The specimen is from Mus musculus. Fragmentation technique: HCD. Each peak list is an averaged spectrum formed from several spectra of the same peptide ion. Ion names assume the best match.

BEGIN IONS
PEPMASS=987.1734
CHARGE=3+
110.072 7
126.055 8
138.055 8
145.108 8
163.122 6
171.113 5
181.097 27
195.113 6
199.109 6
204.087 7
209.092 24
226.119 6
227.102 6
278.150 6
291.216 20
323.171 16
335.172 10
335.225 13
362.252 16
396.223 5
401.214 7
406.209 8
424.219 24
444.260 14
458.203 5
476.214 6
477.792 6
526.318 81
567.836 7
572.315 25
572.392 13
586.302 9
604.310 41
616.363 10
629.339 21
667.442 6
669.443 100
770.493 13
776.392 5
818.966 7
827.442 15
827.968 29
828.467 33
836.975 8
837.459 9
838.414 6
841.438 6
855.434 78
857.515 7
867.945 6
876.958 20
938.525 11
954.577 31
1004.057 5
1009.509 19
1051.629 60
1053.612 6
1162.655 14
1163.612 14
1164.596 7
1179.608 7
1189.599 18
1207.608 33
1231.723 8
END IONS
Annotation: [(291.22, "y1"), (362.25, "y2"), (572.39, "y4"), (669.44, "y5"), (335.23, "y5 2+"), (770.49, "y6"), (857.52, "y7"), (954.58, "y8"), (477.79, "y8 2+"), (1051.63, "y9"), (526.32, "y9 2+"), (876.96, "y15 2+"), (444.26, "b3"), (572.32, "b4"), (629.34, "b5"), (855.43, "b7"), (1009.51, "b9"), (1207.61, "b11"), (567.84, "y10-H3PO4 2+"), (1231.72, "y11-H3PO4"), (616.36, "y11-H3PO4 2+"), (827.97, "y15-H3PO4 2+"), (867.95, "y15-H2O 2+"), (1004.06, "y19-H3PO4 2+"), (838.41, "b7-NH3"), (1189.60, "b11-H2O"), (827.44, "a7"), (1179.61, "a11"), (171.11, "internal-PT-CO"), (181.10, "internal-PT-H2O"), (195.11, "internal-PP"), (199.11, "internal-PT"), (209.09, "internal-PE-H2O"), (226.12, "internal-PQ"), (227.10, "internal-PE"), (323.17, "internal-PPQ"), (424.22, "internal-TPPQ"), (145.11, "intact tag"), (828.47, "y15-H3PO4 2+ 13C")]
Assignment: [iTRAQ4plex]-LGEQGPEPGPTPPQTPT[Phospho]PPSTPPLAK[iTRAQ4plex] - 80% / [iTRAQ4plex]-LGEQGPEPGPTPPQT[Phospho]PTPPSTPPLAK[iTRAQ4plex] - 15%
These differ only in where the modification sits.
Protein match: Rho GTPase-activating protein 17 (Arhgap17, Q3UIA2)
Protein's organism: Mus musculus